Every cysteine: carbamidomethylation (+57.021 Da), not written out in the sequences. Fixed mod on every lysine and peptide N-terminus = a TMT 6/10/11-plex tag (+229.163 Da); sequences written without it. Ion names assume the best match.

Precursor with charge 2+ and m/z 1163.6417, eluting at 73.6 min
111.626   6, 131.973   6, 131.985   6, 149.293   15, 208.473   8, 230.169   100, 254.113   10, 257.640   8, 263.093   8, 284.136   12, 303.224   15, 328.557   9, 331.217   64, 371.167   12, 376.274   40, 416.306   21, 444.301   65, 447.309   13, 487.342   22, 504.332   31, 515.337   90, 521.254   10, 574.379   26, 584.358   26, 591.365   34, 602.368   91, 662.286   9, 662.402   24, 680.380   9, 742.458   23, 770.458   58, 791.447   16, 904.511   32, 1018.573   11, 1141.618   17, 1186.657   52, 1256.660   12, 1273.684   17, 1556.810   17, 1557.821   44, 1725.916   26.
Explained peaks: 230.169 cleaved tag | 284.136 int PW | 303.224 a1+ | 331.217 b1+ | 371.167 int PWS | 376.274 y1+ | 416.306 a2+ | 444.301 b2+ | 447.309 y2+ | 487.342 a3+ | 504.332 y3+ | 515.337 b3+ | 584.358 b4-H2O+ | 591.365 y4+ | 602.368 b4+ | 662.402 y5+ | 742.458 a6+ | 770.458 b6+ | 791.447 y6+ | 1018.573 y8+ | 1186.657 y10+ | 1256.660 y11-NH3+ | 1273.684 y11+ | 1556.810 y13+
Suggested sequence: TLASPAPWSPANLEASGAK
Posterior probability: 99%
Formula: C99[13C]8H170N24[15N]2O31
Explained intensity: 77%
Backbone bonds with an ion: 14 of 18
Order not fixed by the main ion series: P5-A6, P7-W8, P10-A11, N12-L13

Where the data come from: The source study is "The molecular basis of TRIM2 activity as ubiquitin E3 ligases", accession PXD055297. Species listed for the study: Homo sapiens and Mus musculus. Experimental condition: method: TMT isobaric labelling, high pH reversed-phase fractionation, nanoLC-MS/MS DDA; fraction: fraction 3. Cleaved with trypsin. The data were collected using HCD fragmentation.